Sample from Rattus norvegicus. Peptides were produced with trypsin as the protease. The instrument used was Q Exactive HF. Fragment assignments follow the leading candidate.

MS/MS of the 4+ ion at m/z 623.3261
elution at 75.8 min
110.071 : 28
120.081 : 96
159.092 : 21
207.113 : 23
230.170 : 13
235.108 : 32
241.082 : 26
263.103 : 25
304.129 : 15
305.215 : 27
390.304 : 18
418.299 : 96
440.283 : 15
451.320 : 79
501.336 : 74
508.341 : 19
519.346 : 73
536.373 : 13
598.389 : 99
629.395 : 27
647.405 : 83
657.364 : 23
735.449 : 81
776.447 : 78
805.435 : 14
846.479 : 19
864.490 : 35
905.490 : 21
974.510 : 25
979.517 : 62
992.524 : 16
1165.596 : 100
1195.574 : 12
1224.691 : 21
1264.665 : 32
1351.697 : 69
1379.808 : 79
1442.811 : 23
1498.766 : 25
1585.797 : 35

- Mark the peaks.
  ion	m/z
immonium H	110.071
immonium F	120.081
immonium W	159.092
int SF-CO	207.113
int SF	235.108
tag ion	305.215
a_1	390.304
b_1	418.299
y_1	451.320
b_2-H2O	501.336
b_2	519.346
y_2	598.389
b_3-H2O	629.395
b_3	647.405
y_3	735.449
b_4	776.447
y_4-H2O	846.479
y_4	864.490
b_5	905.490
b_6-H2O	974.510
y_5	979.517
b_6	992.524
y_6	1165.596
y_7	1264.665
y_8	1351.697
y_9	1498.766
y_10	1585.797

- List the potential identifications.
  [TMTpro]-LTQEESFSVWDEHFK[TMTpro] (0.99)

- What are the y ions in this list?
  y1, y2, y3, y4, y5, y6, y7, y8, y9 and y10.

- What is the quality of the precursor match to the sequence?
  Calc. m/z 623.3254, error +1.2 ppm.